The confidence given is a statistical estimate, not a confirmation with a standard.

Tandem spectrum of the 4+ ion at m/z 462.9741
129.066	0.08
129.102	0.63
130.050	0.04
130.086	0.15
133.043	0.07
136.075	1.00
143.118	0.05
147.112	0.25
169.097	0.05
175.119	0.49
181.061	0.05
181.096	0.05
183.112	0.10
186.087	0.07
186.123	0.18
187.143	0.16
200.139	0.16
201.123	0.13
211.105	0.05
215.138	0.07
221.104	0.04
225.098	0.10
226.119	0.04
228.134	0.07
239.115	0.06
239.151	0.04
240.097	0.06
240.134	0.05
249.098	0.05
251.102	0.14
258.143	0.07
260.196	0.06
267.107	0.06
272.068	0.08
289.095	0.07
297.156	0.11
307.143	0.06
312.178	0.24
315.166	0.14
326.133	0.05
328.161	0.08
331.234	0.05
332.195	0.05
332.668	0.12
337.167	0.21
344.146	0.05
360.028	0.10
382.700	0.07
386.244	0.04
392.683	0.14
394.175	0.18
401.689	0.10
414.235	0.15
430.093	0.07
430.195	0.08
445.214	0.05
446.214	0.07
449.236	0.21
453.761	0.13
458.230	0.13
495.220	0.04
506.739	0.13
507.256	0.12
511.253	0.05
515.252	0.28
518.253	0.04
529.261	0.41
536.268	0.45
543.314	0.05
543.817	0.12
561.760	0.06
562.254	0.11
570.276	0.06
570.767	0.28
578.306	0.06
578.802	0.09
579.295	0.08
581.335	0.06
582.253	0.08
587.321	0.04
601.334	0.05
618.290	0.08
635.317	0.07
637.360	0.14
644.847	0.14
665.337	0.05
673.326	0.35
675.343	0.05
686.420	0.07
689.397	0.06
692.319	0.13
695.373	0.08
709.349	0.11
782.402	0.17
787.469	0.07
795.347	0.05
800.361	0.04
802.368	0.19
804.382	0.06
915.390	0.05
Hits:
1) GKEVDYQNLEHSHHR: 0.99
Elemental formula: C78H117N27O26
Precursor mass error: +0.5 ppm
Matched intensity: 52%
Backbone bonds with an ion: 13 of 14
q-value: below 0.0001
Identified fragments:
mz,ion
175.119,y1
312.178,y2
449.236,y3
536.268,y4
673.326,y5
337.167,y5++
802.368,y6
401.689,y6++
458.230,y7++
515.252,y8++
186.123,b2
315.166,b3
414.235,b4
529.261,b5
692.319,b6
518.253,y4-H2O
328.161,y5-H2O++
392.683,y6-H2O++
506.739,y8-NH3++
570.276,y9-H2O++
570.767,y9-NH3++
169.097,b2-NH3
297.156,b3-H2O
511.253,b5-H2O
200.139,int. NL-CO
225.098,int. HS
228.134,int. NL
239.115,int. EH-CO
240.134,int. KE-H2O
249.098,int. EH-H2O
258.143,int. KE
267.107,int. EH
326.133,int. EVD-H2O
344.146,int. EVD
136.075,immonium Y

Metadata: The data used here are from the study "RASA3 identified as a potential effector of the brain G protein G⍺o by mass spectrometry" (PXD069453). The sample derives from Mus musculus. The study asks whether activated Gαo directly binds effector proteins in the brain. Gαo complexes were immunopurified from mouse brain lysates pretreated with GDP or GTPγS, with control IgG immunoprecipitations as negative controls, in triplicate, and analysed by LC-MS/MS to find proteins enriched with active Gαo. Recorded for this sample: material: whole brain lysate immunoprecipitate; treatment: control IgG IP; extract: gel plug in-gel tryptic digest. Digestion: trypsin. Spectra were acquired on Q Exactive Plus.